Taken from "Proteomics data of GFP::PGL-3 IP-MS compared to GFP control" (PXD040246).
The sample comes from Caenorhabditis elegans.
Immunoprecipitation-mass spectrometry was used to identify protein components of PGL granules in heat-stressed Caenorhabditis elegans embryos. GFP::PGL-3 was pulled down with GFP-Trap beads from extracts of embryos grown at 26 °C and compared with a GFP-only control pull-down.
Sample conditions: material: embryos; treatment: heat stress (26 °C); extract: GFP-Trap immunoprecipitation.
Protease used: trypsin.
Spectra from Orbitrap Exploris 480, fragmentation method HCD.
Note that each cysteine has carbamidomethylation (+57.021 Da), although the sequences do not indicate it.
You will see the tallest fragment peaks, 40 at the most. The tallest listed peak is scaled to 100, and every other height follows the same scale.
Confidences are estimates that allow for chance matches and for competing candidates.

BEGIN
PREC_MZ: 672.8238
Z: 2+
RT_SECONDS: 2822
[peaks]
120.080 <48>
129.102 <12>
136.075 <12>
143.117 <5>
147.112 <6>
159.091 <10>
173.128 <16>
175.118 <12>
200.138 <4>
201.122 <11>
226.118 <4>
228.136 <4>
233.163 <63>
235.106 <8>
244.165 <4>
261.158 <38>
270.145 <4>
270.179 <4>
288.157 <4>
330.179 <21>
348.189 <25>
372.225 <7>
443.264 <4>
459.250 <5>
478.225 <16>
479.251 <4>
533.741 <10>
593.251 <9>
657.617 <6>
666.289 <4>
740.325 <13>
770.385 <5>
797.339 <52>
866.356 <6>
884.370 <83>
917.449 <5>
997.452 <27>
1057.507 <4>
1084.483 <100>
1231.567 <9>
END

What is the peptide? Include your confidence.
* LFSLSGFDSSER: very strong, 99%

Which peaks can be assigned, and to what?
120.080 Imm-F
173.128 int. SL-CO
175.118 y1+
201.122 int. SL
233.163 a2+
235.106 int. FS
261.158 b2+
330.179 b3-H2O+
348.189 b3+
443.264 b4-H2O+
478.225 y4+
533.741 y10-H2O++
593.251 y5+
740.325 y6+
797.339 y7+
866.356 y8-H2O+
884.370 y8+
997.452 y9+
1084.483 y10+
1231.567 y11+